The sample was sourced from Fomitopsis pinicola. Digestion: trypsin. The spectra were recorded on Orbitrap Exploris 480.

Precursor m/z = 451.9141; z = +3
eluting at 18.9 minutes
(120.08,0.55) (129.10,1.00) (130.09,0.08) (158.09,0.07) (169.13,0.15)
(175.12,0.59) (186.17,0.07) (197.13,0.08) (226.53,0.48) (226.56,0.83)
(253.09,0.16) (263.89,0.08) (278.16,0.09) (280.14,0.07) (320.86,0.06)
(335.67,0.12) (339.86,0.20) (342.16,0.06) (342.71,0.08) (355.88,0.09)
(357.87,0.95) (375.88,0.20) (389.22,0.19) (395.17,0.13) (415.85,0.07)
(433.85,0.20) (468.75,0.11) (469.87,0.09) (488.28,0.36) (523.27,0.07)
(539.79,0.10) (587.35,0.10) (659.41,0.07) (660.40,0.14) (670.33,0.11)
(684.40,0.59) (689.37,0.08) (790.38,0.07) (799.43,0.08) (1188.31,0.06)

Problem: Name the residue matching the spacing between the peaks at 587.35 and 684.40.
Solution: A gap of 97.05 fits proline (P), residue mass 97.05.

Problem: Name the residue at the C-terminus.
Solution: R (arginine).

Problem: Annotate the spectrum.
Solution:
m/z 175.12: y1 +R
m/z 389.22: y3 +VD
m/z 488.28: y4 +V
m/z 587.35: y5 +V
m/z 684.40: y6 +P
m/z 342.71: y6^2
m/z 799.43: y7 +D
m/z 468.75: y8^2 +H
m/z 539.79: y10^2 +AA
m/z 278.16: b5^2
m/z 670.33: b6 +D
m/z 335.67: b6^2
m/z 158.09: y1-17
m/z 280.14: int AAH
m/z 395.17: int AAHD
m/z 120.08: Imm-F

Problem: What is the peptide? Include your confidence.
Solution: FKAAHDPVVVDR
How sure: 0.99

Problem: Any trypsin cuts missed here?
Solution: Missed cleavages: 1; C-terminal to K2.

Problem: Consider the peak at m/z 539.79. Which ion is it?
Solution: The peak at m/z 539.79 is y10^2: the last 10 residues (AAHDPVVVDR), charge 2+.